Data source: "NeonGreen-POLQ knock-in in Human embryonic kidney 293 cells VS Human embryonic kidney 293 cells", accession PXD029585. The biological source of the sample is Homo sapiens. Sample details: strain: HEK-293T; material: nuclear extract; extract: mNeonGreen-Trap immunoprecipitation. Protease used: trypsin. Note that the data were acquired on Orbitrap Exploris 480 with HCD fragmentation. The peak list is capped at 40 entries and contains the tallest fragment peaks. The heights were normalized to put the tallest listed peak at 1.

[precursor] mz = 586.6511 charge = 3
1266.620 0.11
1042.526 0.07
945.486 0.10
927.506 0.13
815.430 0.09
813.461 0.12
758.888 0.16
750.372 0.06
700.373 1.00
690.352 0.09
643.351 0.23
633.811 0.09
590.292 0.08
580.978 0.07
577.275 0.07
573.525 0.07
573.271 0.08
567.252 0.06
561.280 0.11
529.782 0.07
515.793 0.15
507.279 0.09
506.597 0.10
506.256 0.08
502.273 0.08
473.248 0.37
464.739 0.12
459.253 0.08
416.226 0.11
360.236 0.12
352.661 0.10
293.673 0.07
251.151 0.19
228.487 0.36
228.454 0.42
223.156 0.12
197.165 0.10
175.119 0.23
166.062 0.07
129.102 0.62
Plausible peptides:
1. KLHISHDNIGGPEGKR [0.99]
PTMs: none; Formula: C75H124N26O23; Calculated mass: 1756.9333 Da; Mass error: -1.0 ppm; Share of listed intensity explained: 60%; Stretches of unproven order: P12-E13, G14-K15
Fragment assignments: y1 at 175.119, LH-CO internal at 223.156, LH internal at 251.151, y5++ at 293.673, y3 at 360.236, b7++ at 416.226, b8-NH3++ at 464.739, b8++ at 473.248, y14+++ at 506.256, b9++ at 529.782, precursor-NH3+++ at 580.978, y11++ at 590.292, y12++ at 633.811, y6 at 643.351, y13++ at 690.352, y7 at 700.373, y14-NH3++ at 750.372, y14++ at 758.888, y8 at 813.461, y15++ at 815.430, y9 at 927.506, b8 at 945.486, y10 at 1042.526, y12 at 1266.620